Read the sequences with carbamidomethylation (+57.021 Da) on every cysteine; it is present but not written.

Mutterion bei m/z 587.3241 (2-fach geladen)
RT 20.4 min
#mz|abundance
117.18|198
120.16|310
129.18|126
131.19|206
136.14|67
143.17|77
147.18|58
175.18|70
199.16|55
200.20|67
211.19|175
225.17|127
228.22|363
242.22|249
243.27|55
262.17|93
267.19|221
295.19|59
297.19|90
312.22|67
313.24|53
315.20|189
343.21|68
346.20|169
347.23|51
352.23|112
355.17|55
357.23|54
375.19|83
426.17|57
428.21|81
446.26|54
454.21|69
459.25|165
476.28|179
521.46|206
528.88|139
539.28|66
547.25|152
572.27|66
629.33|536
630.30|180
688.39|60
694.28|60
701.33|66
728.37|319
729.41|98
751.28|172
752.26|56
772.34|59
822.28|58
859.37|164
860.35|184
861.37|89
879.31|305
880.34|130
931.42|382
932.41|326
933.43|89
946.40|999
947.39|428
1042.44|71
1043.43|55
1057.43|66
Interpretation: VQSMVGIIGNR
Reliability: high
Theoretical neutral mass: 1172.6336 Da | Mass error: +0.1 ppm | Matched intensity: 45% | Bonds covered: 8 of 10 | Source protein: Eukaryotic translation initiation factor 4G1, isoform B (eIF4G1, A8DZ29) | Location: 919-929 | Protein's organism: Drosophila melanogaster
Matched peaks: y1 +R (175.18); y3 +GN (346.20); y4 +I (459.25); y5 +I (572.27); y6 +G (629.33); y7 +V (728.37); y8 +M (859.37); y9 +S (946.40); b2 +VQ (228.22); b3 +S (315.20); b4 +M (446.26); y10-NH3 (1057.43); y10-H2O^2 (528.88); b2-NH3 (211.19); b3-H2O (297.19); b4-H2O (428.21); a2 (200.20); y6 13C (630.30); y7 13C (729.41); y9 13C (947.39)

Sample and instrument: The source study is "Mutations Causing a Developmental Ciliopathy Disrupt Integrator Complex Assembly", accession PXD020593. The study covers Drosophila melanogaster and Homo sapiens. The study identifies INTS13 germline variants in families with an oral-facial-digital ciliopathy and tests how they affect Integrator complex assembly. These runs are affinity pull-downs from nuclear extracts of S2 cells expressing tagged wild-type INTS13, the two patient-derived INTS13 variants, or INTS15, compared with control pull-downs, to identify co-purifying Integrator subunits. Cleaved with trypsin. Note that the instrument was Orbitrap Fusion. Expect fragment mass errors of up to 0.5 m/z.